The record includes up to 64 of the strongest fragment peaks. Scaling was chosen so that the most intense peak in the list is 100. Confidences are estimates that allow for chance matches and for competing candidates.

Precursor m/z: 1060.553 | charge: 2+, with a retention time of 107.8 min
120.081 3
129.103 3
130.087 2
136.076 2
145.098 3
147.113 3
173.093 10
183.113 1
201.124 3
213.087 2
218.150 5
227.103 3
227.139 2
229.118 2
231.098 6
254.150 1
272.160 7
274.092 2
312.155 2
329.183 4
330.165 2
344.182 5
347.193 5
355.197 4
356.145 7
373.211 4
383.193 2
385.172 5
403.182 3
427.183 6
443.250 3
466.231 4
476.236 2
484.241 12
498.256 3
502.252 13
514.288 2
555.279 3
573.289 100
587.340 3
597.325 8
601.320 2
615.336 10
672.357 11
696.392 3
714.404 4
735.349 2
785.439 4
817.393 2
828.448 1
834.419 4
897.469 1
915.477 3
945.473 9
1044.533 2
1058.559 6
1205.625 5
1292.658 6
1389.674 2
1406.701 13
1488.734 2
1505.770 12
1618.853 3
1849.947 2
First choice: TAVTEIVNSFLC(cam)LVPEEAK, firm
Intensity explained: 89%
Cleavages seen: 17 of 18
Observed mass: 2119.091 Da
Fragment assignments:
120.081,F immonium
129.103,y1-H2O
130.087,y1-NH3
145.098,a2
147.113,y1
173.093,b2
201.124,y2-NH3
213.087,TE-H2O internal
218.150,y2
227.103,PE internal
231.098,TE internal
254.150,b3-H2O
272.160,b3
329.183,y3-H2O
330.165,y3-NH3
344.182,TEI internal
347.193,y3
355.197,b4-H2O
356.145,PEE internal
373.211,b4
427.183,PEEA internal
443.250,VTEI internal
476.236,y4
484.241,b5-H2O
502.252,b5
555.279,y5-H2O
573.289,y5
587.340,a6
597.325,b6-H2O
615.336,b6
672.357,y6
696.392,b7-H2O
714.404,b7
785.439,y7
828.448,b8
897.469,b9-H2O
915.477,b9
945.473,y8
1044.533,b10-H2O
1058.559,y9
1205.625,y10
1292.658,y11
1389.674,y12-NH3
1406.701,y12
1488.734,y13-NH3
1505.770,y13
1618.853,y14

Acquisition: This one is from Homo sapiens. Experimental condition: material: bladder tissue; method: LC-MS/MS, Q Exactive HF. Protein digestion was performed with trypsin. Spectra were acquired by HCD fragmentation.